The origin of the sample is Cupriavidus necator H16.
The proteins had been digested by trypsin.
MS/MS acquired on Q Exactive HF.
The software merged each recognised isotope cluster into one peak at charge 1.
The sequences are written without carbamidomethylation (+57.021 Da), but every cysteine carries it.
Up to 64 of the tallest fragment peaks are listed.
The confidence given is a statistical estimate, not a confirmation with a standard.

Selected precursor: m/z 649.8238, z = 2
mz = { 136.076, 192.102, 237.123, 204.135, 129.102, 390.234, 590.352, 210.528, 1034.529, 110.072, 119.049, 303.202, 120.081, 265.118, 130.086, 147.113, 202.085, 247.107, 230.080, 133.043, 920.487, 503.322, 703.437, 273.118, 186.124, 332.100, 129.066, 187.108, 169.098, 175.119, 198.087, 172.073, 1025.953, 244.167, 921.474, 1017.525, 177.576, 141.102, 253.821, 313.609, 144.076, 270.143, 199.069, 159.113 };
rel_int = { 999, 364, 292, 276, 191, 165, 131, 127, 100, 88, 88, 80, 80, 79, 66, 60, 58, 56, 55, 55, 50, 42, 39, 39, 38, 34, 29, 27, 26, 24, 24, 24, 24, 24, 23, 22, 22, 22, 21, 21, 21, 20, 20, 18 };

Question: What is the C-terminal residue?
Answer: K = lysine.

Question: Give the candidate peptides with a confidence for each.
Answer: YTNGCLSISVGK - high, 99%

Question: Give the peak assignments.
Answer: [(136.076, "Y immonium"), (237.123, "a2"), (204.135, "y2"), (129.102, "y1-18"), (390.234, "y4"), (590.352, "y6"), (1034.529, "y10"), (303.202, "y3"), (265.118, "b2"), (130.086, "y1-17"), (147.113, "y1"), (247.107, "b2-18"), (133.043, "C(cam) immonium"), (920.487, "y9"), (503.322, "y5"), (703.437, "y7"), (273.118, "internal-TNG"), (186.124, "y2-18"), (332.100, "internal-NGC"), (187.108, "y2-17"), (172.073, "internal-NG"), (144.076, "internal-NG-28")]

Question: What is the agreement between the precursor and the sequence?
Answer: A theoretical m/z of 649.8241 puts the error at -0.5 ppm.

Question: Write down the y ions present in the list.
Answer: y1, y2, y3, y4, y5, y6, y7, y9 and y10.